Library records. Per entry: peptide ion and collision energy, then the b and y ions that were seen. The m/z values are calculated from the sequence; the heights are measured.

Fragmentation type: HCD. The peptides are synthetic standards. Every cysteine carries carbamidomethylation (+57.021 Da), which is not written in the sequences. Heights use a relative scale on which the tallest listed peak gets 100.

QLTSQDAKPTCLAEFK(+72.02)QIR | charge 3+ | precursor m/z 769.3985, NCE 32
175.119(100) y1,
242.150(55) b2,
288.203(19) y2,
308.692(6) y4++,
343.198(20) b3,
382.227(17) y5++,
416.262(30) y3,
446.748(1) y6++,
535.777(1) b10++,
538.809(3) y8++,
615.793(4) b11++,
616.378(15) y4,
672.335(1) b12++,
717.874(3) y11++,
781.922(2) y12++,
872.447(11) b8,
892.489(44) y6,
963.526(96) y7,
969.500(2) b9,
1033.023(1) y17++,
1066.538(2) b18++,
1076.610(11) y8,
1343.662(1) b12

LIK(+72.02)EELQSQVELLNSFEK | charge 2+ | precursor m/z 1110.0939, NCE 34
147.113(24) y1,
227.175(27) b2,
276.155(22) y2,
423.224(23) y3,
427.292(98) b3,
510.256(55) y4,
556.334(32) b4,
571.309(11) b9++,
624.299(100) y5,
685.364(44) b11++,
685.377(44) b5,
737.383(70) y6,
798.448(12) b13++,
798.461(12) b6,
850.467(61) y7,
926.519(10) b7,
979.509(71) y8,
1078.578(55) y9,
1206.636(23) y10,
1293.668(94) y11,
1421.727(45) y12,
1534.811(34) y13,
1663.854(25) y14,
1792.896(10) y15

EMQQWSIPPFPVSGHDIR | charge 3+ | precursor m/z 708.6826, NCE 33
175.119(58) y1,
288.203(57) y2,
440.735(18) y8++,
514.270(6) y9++,
562.796(7) y10++,
597.310(5) y5,
611.322(100) y11++,
684.342(20) y6,
783.411(7) y7,
880.464(48) y8,
932.479(7) y16++,
1027.532(11) y9,
1124.585(19) y10,
1221.637(24) y11

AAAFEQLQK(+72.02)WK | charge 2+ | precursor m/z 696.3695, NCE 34
143.081(98) b2,
147.113(56) y1,
214.119(98) b3,
333.192(81) y2,
361.187(12) b4,
490.230(4) b5,
533.308(93) y3,
618.288(7) b6,
661.367(60) y4,
774.451(80) y5,
902.509(64) y6,
1031.552(100) y7,
1178.620(53) y8,
1249.658(25) y9,
1320.695(3) y10

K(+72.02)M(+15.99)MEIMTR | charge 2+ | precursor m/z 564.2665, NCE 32
175.119(55) y1,
276.167(15) y2,
348.159(29) b2,
407.207(20) y3,
477.211(1) b7++,
479.199(4) b3,
520.291(29) y4,
608.242(6) b4,
649.334(38) y5,
721.326(4) b5,
780.374(100) y6,
852.366(1) b6,
927.410(18) y7

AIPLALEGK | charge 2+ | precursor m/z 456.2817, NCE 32
147.113(9) y1,
185.128(25) b2,
204.134(26) y2,
282.181(19) b3,
315.695(1) y6++,
333.177(11) y3,
364.221(100) y7++,
395.265(5) b4,
446.261(10) y4,
517.298(62) y5,
579.386(1) b6,
630.382(35) y6,
727.435(74) y7